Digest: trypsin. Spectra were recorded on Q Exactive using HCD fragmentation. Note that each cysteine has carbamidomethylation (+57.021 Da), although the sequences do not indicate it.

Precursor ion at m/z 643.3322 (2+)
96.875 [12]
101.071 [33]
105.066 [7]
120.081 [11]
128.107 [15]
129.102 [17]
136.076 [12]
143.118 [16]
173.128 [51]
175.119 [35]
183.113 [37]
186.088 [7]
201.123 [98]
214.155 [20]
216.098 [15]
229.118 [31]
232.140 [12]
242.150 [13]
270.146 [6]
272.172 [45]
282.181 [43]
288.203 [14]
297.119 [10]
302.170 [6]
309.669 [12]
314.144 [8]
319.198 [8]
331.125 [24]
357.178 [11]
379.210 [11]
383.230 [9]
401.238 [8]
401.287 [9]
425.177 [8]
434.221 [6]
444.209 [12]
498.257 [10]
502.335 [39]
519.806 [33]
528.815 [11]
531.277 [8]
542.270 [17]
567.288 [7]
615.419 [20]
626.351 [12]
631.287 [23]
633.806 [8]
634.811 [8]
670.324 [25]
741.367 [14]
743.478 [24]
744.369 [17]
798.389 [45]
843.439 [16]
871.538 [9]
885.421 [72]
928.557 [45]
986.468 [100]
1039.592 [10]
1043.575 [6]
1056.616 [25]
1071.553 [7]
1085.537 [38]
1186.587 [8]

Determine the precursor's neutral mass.
By the relation M = (m/z − 1.00728) × 2, M is 1284.650 Da.

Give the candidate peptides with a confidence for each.
1) VTVTSGAQYFGR | 0.99

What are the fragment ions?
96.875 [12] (?)
101.071 [33] (imm. Q)
105.066 [7] (?)
120.081 [11] (imm. F)
128.107 [15] (?)
129.102 [17] (?)
136.076 [12] (imm. Y)
143.118 [16] (?)
173.128 [51] (a2)
175.119 [35] (y1)
183.113 [37] (b2-H2O)
186.088 [7] (?)
201.123 [98] (b2)
214.155 [20] (?)
216.098 [15] (SGA internal)
229.118 [31] (?)
232.140 [12] (y2)
242.150 [13] (?)
270.146 [6] (?)
272.172 [45] (?)
282.181 [43] (b3-H2O)
288.203 [14] (?)
297.119 [10] (?)
302.170 [6] (TVT internal)
309.669 [12] (?)
314.144 [8] (?)
319.198 [8] (?)
331.125 [24] (?)
357.178 [11] (?)
379.210 [11] (y3)
383.230 [9] (b4-H2O)
401.238 [8] (b4)
401.287 [9] (?)
425.177 [8] (?)
434.221 [6] (?)
444.209 [12] (?)
498.257 [10] (?)
502.335 [39] (?)
519.806 [33] (?)
528.815 [11] (?)
531.277 [8] (?)
542.270 [17] (y4)
567.288 [7] (?)
615.419 [20] (?)
626.351 [12] (?)
631.287 [23] (?)
633.806 [8] (?)
634.811 [8] (parent-NH3(2+))
670.324 [25] (y5)
741.367 [14] (y6)
743.478 [24] (?)
744.369 [17] (?)
798.389 [45] (y7)
843.439 [16] (?)
871.538 [9] (?)
885.421 [72] (y8)
928.557 [45] (?)
986.468 [100] (y9)
1039.592 [10] (?)
1043.575 [6] (?)
1056.616 [25] (?)
1071.553 [7] (?)
1085.537 [38] (y10)
1186.587 [8] (y11)

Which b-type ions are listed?
b2 and b4.